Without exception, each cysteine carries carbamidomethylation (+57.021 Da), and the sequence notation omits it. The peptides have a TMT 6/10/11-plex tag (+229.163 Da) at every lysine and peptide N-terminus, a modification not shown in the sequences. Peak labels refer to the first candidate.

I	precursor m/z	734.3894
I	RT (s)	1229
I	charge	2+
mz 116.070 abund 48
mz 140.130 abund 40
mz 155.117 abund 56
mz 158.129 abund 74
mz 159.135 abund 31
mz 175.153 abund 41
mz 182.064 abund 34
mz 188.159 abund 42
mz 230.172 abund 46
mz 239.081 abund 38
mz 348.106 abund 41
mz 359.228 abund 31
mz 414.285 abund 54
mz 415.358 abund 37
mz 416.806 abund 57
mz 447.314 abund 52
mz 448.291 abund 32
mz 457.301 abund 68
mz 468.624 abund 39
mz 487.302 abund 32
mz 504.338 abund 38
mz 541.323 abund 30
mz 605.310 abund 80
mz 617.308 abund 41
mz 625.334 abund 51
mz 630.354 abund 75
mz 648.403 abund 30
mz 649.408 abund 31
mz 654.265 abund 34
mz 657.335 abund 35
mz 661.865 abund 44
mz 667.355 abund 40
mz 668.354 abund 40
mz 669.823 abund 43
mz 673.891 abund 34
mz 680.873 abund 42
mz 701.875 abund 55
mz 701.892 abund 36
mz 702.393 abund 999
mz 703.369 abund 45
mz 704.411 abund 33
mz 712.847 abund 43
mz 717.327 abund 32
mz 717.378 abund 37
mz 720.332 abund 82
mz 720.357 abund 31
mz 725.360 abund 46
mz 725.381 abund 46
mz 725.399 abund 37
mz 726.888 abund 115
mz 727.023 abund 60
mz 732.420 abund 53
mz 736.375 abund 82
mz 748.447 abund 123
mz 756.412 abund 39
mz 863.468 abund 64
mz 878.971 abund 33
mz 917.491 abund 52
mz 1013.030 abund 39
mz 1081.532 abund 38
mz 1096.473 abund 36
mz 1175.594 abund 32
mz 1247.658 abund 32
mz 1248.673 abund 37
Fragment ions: y2 +AK at 447.314, y5 +TAE at 748.447, y6 +D at 863.468, b3 +LM(ox)D at 605.310, b4 +D at 720.332, y4-NH3 at 630.354, b3-CH4SO at 541.323, precursor-CH4SO²⁺ at 702.393, precursor-H2O²⁺ at 725.381, whole tag at 230.172
Candidate: LM(ox)DDTAEAK
ID confidence: probable
PTMs: oxidation on M2 | Bonds covered: 3 of 8 | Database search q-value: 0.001 | Protein match: Uncharacterized protein (HaLaN_02450, A0A699YBR6) | Observed mass: 1466.764 Da

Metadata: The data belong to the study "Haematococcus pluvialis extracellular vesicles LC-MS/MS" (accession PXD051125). Sample conditions: organism: Haematococcus pluvialis; material: extracellular vesicles from culture medium; treatment: high light (350 µmol/m2/s) and sodium acetate (45 mM) stress; extract: exosome protein extraction kit, tryptic peptides; method: TMT labelling, HPLC fractionation, LC-MS/MS. Proteolytic enzyme: trypsin.